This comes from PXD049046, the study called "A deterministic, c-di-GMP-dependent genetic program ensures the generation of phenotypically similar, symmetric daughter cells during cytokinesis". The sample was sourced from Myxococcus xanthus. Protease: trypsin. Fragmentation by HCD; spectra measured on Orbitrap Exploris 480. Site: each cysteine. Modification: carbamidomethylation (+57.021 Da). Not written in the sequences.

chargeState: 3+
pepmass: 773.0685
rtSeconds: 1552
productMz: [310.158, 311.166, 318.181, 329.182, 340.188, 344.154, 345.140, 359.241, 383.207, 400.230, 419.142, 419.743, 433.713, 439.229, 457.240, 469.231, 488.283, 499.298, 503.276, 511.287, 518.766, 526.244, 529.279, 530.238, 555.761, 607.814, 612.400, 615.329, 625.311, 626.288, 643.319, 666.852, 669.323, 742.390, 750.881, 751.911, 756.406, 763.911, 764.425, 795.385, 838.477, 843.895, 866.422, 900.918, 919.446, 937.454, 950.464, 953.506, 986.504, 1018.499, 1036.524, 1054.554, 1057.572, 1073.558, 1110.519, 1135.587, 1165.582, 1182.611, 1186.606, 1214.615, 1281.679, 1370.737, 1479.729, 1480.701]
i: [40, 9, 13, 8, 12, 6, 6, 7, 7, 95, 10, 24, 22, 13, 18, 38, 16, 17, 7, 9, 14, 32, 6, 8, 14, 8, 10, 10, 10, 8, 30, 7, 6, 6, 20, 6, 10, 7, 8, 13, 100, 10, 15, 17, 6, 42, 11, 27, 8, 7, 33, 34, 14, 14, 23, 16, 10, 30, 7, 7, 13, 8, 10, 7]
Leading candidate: GGGK(bio)PTAAAVVQTDPELVPQR
Reliability: 0.60
Runners-up: n/a
Explained peaks: 838.477 = y7, 400.230 = y3, 937.454 = b9, 469.231 = b9++, 1054.554 = y9, 1036.524 = b10, 526.244 = b4, 1182.611 = y10, 953.506 = y8, 419.743 = y7++, 433.713 = b8++, 499.298 = y4, 1135.587 = b11, 866.422 = b8, 518.766 = b10++, 795.385 = b7, 1281.679 = y11, 340.188 = int(PEL), 1165.582 = y10-NH3, 1479.729 = b14, 511.287 = int(PTAAAV), 329.182 = int(VQT), 383.207 = y3-NH3, 345.140 = int(QTD), 919.446 = b9-H2O